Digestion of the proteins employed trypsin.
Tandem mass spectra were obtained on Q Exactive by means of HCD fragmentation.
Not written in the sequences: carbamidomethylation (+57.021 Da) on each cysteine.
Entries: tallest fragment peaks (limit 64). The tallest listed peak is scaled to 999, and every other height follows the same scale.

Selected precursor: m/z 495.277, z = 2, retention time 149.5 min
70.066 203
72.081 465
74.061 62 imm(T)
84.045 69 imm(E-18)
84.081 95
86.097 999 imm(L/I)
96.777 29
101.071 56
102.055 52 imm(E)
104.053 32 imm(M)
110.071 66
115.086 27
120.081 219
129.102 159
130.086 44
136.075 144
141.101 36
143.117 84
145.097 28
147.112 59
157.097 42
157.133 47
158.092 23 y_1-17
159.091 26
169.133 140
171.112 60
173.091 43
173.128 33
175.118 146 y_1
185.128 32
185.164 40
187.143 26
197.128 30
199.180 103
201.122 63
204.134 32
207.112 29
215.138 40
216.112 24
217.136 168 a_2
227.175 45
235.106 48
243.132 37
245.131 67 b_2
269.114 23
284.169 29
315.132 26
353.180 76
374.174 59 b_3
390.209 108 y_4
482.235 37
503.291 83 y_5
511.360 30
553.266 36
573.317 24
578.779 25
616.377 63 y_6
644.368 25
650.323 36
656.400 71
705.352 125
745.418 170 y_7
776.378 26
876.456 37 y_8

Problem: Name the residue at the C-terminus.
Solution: Arginine [R].

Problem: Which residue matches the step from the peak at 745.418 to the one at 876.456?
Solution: It works out to 131.038, which fits methionine (M) (residue mass 131.040).

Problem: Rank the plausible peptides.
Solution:
#1 LMELLGTGR: very high

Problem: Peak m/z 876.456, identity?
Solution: m/z 876.456 is due to y_8, that is, the last 8 residues (MELLGTGR), charge 1+.

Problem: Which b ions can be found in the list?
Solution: b2 and b3.

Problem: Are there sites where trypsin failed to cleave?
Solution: No missed cleavages.